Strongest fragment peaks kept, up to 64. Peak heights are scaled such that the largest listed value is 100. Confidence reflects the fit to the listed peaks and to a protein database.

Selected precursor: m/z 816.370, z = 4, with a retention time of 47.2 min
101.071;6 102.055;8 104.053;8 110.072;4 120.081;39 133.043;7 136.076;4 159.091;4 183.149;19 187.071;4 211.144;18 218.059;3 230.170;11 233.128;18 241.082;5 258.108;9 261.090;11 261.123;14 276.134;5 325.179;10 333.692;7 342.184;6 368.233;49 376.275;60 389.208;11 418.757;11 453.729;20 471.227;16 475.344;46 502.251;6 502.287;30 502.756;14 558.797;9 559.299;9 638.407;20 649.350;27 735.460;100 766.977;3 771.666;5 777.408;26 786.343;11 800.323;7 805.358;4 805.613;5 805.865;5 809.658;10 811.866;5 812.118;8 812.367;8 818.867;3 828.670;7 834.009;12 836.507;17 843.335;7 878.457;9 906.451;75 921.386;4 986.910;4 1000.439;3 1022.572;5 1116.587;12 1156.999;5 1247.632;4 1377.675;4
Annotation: {"y1": 376.28, "y2": 475.34, "y3": 638.41, "y4": 735.46, "y4^2": 368.23, "y5": 836.51, "y5^2": 418.76, "y6^2": 502.25, "b4": 649.35, "b5": 777.41, "b6": 906.45, "b8": 1116.59, "b9": 1247.63, "a6": 878.46, "p-H2O^4": 811.87, "p-NH3^4": 812.12, "int. PL-CO": 183.15, "int. PL": 211.14, "int. GC[Carbamidomethyl]": 218.06, "int. PY-CO": 233.13, "int. QE": 258.11, "int. ME": 261.09, "int. PY": 261.12, "int. QF": 276.13, "int. PLM": 342.18, "int. EPLM": 471.23, "immonium Q": 101.07, "immonium E": 102.06, "immonium M": 104.05, "immonium F": 120.08, "immonium C(cam)": 133.04, "immonium Y": 136.08, "cleaved tag": 230.17, "p-NH3^4 isotope": 812.37}
Likeliest peptide: [TMT6plex]-GSQFQEPLMEFSGAC[Carbamidomethyl]SGC[Carbamidomethyl]GETPYVK[TMT6plex] and a calcium ion in place of two protons (+37.947 Da), position not fixed by the fragments
Estimated probability: 90%
Organism: Oceanidesulfovibrio marinus; Measured neutral mass: 3261.451 Da

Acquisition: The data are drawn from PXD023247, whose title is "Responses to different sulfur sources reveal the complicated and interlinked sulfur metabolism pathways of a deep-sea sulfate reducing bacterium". Species: Oceanidesulfovibrio marinus. Sample details: run type: fraction series; strain: CS1; material: cells. Digestion was done with trypsin. The fragmentation method was HCD, and the measurements were made on Q Exactive Plus.